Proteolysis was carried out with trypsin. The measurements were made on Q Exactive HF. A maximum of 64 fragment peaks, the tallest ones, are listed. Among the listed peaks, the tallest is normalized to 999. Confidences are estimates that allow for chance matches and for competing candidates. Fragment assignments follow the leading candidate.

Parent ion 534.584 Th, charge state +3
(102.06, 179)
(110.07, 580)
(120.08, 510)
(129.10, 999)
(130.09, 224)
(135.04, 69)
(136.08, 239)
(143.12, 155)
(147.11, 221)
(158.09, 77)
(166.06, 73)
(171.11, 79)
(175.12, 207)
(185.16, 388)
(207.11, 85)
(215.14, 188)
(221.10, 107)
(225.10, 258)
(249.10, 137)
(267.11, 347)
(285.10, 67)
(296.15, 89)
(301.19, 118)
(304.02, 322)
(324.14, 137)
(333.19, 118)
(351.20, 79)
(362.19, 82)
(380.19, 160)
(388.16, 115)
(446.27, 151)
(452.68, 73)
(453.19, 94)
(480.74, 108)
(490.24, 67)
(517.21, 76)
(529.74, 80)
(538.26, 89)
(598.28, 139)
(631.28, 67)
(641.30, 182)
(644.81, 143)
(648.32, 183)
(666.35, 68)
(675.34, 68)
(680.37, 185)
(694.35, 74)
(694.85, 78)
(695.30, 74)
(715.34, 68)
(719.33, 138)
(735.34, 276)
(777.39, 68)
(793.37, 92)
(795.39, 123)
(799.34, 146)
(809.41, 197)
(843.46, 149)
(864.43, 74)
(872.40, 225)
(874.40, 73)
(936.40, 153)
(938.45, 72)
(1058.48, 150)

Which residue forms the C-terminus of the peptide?
R = arginine.

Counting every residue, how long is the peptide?
13 amino acid residues.

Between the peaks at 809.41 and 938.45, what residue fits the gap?
Delta = 129.04; match: glutamate (E) (residue mass 129.04).

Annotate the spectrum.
[(102.06, "a(1)"), (110.07, "H immonium"), (120.08, "F immonium"), (158.09, "y(1)-NH3"), (175.12, "y(1)"), (215.14, "a(2)"), (362.19, "b(3)-H2O"), (380.19, "b(3)"), (388.16, "b(6)-H2O++"), (446.27, "y(4)"), (452.68, "b(7)-H2O++"), (529.74, "y(9)-NH3++"), (538.26, "y(9)++"), (680.37, "y(6)"), (809.41, "y(7)"), (938.45, "y(8)"), (1058.48, "y(9)-NH3")]

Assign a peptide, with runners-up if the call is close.
ELHM(ox)HEEFSGLTR, 98%

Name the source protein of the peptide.
Ni/Fe hydrogenase cytochrome b subunit (hyaC, A0AAI8QGJ8), residues 10 to 22 (other genes whose proteins hold it: 1).

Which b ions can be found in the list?
b3.